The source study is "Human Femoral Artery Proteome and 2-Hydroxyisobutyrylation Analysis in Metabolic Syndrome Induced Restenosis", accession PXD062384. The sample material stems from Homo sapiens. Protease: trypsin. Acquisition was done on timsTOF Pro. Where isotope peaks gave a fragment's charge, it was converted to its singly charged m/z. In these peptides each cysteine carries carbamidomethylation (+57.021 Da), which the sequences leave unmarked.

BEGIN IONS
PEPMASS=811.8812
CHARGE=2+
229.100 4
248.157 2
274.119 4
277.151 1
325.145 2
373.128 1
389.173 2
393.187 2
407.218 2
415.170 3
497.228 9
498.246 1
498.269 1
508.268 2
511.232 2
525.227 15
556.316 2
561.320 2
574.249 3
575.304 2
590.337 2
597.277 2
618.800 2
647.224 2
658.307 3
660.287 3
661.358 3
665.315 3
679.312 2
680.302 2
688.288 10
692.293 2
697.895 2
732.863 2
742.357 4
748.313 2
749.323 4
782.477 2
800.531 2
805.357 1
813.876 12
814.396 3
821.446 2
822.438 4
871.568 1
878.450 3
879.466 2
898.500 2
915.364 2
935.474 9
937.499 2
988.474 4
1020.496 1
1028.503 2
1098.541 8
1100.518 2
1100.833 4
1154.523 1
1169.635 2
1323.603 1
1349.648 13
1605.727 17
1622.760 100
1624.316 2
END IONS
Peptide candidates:
#1 CINHYGGYLCLPR: probable
Calculated mass: 1621.7494 Da | Precursor mass error: -0.9 ppm | Share of listed intensity explained: 55% | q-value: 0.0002 | Taxon: Homo sapiens | Measured neutral mass: 1621.748 Da
Fragment assignments:
b2: 274.12
NHY internal: 415.17
a4: 497.23
b4: 525.23
b5: 688.29
y6: 821.45
y7: 878.45
y8: 935.47
y9: 1098.54
y11: 1349.65
prec: 1622.76